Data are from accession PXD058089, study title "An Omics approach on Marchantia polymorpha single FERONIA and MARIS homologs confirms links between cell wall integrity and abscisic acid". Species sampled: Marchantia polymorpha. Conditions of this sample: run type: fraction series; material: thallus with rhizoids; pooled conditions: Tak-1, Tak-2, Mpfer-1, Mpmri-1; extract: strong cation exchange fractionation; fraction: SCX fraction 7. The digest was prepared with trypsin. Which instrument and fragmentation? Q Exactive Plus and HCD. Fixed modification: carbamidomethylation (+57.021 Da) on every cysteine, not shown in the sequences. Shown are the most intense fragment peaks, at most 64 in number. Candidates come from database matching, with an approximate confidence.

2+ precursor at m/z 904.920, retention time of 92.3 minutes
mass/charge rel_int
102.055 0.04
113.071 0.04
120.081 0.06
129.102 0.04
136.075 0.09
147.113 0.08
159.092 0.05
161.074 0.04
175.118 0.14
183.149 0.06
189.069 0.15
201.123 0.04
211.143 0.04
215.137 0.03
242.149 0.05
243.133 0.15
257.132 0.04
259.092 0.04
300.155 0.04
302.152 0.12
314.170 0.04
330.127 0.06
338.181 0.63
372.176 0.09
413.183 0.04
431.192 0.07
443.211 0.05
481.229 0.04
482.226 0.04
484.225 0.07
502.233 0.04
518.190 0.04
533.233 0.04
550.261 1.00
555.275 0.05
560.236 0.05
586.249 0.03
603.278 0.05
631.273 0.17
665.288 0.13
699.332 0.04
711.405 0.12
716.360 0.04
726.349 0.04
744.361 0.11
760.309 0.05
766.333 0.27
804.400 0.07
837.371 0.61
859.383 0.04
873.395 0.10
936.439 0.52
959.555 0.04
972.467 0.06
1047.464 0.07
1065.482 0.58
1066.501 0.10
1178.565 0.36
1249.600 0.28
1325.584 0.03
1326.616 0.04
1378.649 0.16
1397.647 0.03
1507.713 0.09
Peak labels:
102.055  E immonium
136.075  Y immonium
161.074  a2
175.118  y1
189.069  b2
215.137  int LE-28
243.133  int LE
259.092  int EE
300.155  int EVA
302.152  b3
314.170  int EAL
330.127  int EEA
338.181  y2
372.176  int LEE
413.183  b4-18
431.192  b4
443.211  int LEEA
533.233  y4-17
550.261  y4
560.236  b5
603.278  a6
631.273  b6
665.288  y5
716.360  a7
726.349  b7-18
744.361  b7
766.333  y6
837.371  y7
873.395  b8
936.439  y8
972.467  b9
1047.464  y9-18
1065.482  y9
1178.565  y10
1249.600  y11
1378.649  y12
Sequence: GMLEEALEVATDPDYR - high
Elemental formula: C77H121N19O29S; Calculated mass: 1807.8298 Da; Intensity explained: 82%; Residues whose order the peaks leave open: G1-M2, P13-D14